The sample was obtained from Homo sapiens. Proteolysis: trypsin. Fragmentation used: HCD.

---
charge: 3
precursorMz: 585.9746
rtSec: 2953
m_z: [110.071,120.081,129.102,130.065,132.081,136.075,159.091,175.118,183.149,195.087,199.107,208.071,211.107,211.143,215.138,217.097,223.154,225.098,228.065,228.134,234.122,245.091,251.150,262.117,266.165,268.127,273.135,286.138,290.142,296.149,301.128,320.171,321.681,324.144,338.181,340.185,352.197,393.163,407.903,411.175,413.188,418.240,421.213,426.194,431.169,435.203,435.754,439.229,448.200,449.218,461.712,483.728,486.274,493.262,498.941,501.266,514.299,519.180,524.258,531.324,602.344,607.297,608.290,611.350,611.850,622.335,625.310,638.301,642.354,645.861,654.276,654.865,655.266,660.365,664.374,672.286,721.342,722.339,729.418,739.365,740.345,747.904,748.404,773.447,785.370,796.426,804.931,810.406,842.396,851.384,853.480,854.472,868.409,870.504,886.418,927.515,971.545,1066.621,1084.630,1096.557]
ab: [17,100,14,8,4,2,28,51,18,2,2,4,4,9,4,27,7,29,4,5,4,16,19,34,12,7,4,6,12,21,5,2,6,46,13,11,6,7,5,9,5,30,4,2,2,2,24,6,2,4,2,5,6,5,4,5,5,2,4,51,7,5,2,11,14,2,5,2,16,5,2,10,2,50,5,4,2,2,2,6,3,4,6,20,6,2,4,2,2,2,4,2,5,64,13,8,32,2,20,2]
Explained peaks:
ion	m/z
immonium H	110.071
immonium F	120.081
immonium W	159.091
y1	175.118
internal-PL-CO	183.149
internal-TP	199.107
internal-PL	211.143
internal-LT	215.138
internal-HL-CO	223.154
internal-SH	225.098
a2	234.122
b2-NH3	245.091
internal-HL	251.150
b2	262.117
y4²⁺	266.165
internal-NW-CO	273.135
y2	290.142
internal-NW	301.128
internal-SHL-H2O	320.171
y5-H2O²⁺	321.681
internal-SHL	338.181
internal-PLE	340.185
internal-HLT	352.197
internal-WSH-H2O	393.163
internal-WSH	411.175
y3	418.240
b3-NH3	431.169
b7-NH3²⁺	435.203
y7²⁺	435.754
internal-SHLT	439.229
b3	448.200
b8-NH3²⁺	483.728
y8²⁺	486.274
y12³⁺	498.941
y4-NH3	514.299
internal-WSHL	524.258
y4	531.324
y10-H2O²⁺	602.344
y10²⁺	611.350
y10²⁺ 13C	611.850
y5-H2O	642.354
y11-H2O²⁺	645.861
b5-H2O	654.276
y11²⁺	654.865
b5-NH3	655.266
y5	660.365
b5	672.286
y12²⁺	747.904
y12²⁺ 13C	748.404
y6	773.447
b6	785.370
y13²⁺	804.931
y7-NH3	853.480
b7-H2O	868.409
y7	870.504
b7	886.418
y8	971.545
y9-H2O	1066.621
y9	1084.630
b9	1096.557
Proposed peptide: FNWSHLTPLELKN[Deamidated]R (secure, 99%)
Modifications: deamidation on N13
Molecular formula: C81H122N22O22
Precursor mass error: -4.8 ppm
Protein match: Beta-galactosidase-1-like protein 3 (GLB1L3, Q8NCI6)
Protein positions: 51-64